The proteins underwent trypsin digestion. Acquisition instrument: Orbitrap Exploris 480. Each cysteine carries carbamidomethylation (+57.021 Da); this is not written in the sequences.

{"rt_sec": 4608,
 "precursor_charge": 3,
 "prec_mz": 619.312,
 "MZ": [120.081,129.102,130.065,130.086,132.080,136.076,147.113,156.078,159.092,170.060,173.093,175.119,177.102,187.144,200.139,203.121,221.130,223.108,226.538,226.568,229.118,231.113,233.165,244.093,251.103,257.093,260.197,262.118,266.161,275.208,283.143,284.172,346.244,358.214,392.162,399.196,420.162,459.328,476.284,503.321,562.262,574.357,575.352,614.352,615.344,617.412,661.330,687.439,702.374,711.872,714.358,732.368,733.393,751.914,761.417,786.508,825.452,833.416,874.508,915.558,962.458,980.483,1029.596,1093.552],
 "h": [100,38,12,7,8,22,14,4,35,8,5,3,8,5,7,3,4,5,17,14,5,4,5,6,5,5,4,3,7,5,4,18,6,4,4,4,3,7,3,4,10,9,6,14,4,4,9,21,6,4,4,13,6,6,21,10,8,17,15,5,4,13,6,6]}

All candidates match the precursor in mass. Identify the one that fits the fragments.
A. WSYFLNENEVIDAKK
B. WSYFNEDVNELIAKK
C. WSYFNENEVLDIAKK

WSYFNENEVLDIAKK, option C.

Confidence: 99%
Ion assignments: 120.081: Imm-F | 129.102: y1-H2O | 130.086: y1-NH3 | 136.076: Imm-Y | 147.113: y1 | 159.092: Imm-W | 275.208: y2 | 346.244: y3 | 459.328: y4 | 574.357: y5 | 687.439: y6 | 786.508: y7 | 915.558: y8 | 1029.596: y9
Likely also present: KIADSVFLFTAVYDHK (3+, m/z 618.66): 284.172: y2 | 399.196: y3 | 562.262: y4 | 614.352: b6 | 661.330: y5 | 732.368: y6 | 761.417: b7 | 833.416: y7 | 874.508: b8 | 980.483: y8